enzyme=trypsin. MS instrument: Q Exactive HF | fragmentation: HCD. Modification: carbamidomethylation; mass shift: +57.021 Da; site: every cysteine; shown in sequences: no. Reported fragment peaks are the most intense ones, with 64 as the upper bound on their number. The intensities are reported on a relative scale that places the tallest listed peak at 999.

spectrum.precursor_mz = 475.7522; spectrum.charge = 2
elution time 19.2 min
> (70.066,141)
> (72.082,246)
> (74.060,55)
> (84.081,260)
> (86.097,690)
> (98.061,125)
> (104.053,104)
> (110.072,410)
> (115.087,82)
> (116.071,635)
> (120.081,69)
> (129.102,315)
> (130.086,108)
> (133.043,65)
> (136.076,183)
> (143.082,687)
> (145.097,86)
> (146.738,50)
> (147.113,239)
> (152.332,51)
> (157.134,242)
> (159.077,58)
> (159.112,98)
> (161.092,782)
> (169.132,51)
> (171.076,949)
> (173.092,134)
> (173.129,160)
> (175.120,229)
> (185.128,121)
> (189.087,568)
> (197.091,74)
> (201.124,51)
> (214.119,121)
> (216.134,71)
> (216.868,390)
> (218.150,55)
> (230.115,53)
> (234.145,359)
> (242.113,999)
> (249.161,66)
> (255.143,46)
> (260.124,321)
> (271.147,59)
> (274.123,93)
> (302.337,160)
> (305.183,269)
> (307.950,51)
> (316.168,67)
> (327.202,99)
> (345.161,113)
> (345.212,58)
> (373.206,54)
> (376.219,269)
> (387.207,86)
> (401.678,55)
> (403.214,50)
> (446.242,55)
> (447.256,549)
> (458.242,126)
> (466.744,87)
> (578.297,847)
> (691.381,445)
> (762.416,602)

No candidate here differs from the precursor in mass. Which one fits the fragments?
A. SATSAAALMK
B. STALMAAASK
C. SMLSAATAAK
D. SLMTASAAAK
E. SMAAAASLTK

It is B, STALMAAASK. For the b and y ions, the match counts are 4 for A, 11 for B, 2 for C, 4 for D and 1 for E.

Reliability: 99%
Marked peaks:
immonium T 74.060
immonium K-NH3 84.081
immonium L/I 86.097
immonium M 104.053
int(AA-CO) 115.087
y1-H2O 129.102
y1-NH3 130.086
int(AA) 143.082
int(TA-CO) 145.097
y1 147.113
int(AL-CO) 157.134
int(AS) 159.077
a2 161.092
b2-H2O 171.076
int(TA) 173.092
int(AL) 185.128
b2 189.087
int(AAA) 214.119
y2-H2O 216.134
int(AAS) 230.115
y2 234.145
b3-H2O 242.113
b3 260.124
int(MAA) 274.123
y3 305.183
int(ALM) 316.168
int(MAAA) 345.161
a4 345.212
b4 373.206
y4 376.219
int(ALMA) 387.207
y5 447.256
precursor-H2O²⁺ 466.744
y6 578.297
y7 691.381
y8 762.416